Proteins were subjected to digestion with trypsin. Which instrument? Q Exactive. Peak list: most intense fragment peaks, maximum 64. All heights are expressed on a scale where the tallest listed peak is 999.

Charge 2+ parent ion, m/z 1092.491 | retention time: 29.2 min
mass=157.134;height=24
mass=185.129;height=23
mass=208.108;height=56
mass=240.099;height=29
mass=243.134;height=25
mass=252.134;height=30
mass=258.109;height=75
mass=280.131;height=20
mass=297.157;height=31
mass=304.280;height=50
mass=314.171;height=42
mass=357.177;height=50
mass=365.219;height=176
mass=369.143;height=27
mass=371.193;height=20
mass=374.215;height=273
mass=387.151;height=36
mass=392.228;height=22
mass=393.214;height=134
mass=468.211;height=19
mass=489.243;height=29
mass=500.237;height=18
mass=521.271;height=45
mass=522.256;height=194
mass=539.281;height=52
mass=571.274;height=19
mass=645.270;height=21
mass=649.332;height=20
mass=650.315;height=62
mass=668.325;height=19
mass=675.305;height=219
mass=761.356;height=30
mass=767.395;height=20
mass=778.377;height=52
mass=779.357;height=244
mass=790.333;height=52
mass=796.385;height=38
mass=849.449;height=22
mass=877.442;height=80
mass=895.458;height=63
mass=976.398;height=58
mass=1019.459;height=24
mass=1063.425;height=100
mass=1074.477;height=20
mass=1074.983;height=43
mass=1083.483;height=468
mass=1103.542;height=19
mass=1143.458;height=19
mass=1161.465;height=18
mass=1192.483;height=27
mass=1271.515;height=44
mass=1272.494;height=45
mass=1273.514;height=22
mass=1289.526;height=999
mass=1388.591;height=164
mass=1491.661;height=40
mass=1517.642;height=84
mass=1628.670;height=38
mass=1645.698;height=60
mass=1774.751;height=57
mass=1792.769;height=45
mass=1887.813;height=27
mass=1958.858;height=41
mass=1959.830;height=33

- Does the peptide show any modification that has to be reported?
  No modifications to list.

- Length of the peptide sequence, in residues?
  A total of 20 residues.

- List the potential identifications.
  QPALEQEVPESGEDGEDARQ
Estimated confidence: 0.99
Also possible: none found

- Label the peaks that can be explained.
  int(AL-CO) = 157.134, int(AL) = 185.129, b2-H2O = 208.108, int(EQ-H2O) = 240.099, int(LE) = 243.134, int(EQ) = 258.109, b3-NH3 = 280.131, b3 = 297.157, int(ALE) = 314.171, int(QEV) = 357.177, int(EQE-H2O) = 369.143, int(LEQ) = 371.193, y3 = 374.215, int(EQE) = 387.151, b4-H2O = 392.228, b4-NH3 = 393.214, y4 = 489.243, int(LEQE) = 500.237, b5-H2O = 521.271, b5-NH3 = 522.256, b5 = 539.281, y12++ = 645.270, b6-H2O = 649.332, b6-NH3 = 650.315, int(PALEQE) = 668.325, y6 = 675.305, b7-H2O = 778.377, b7-NH3 = 779.357, y7 = 790.333, b7 = 796.385, b8-H2O = 877.442, b8 = 895.458, y9 = 976.398, b19++ = 1019.459, y10 = 1063.425, precursor-H2O++ = 1083.483, b10-H2O = 1103.542, y11 = 1192.483, y12-H2O = 1271.515, y12-NH3 = 1272.494, y12 = 1289.526, y13 = 1388.591, b14-H2O = 1491.661, y14 = 1517.642, y15-NH3 = 1628.670, y15 = 1645.698, y16 = 1774.751, b17-H2O = 1792.769, y17 = 1887.813, y18 = 1958.858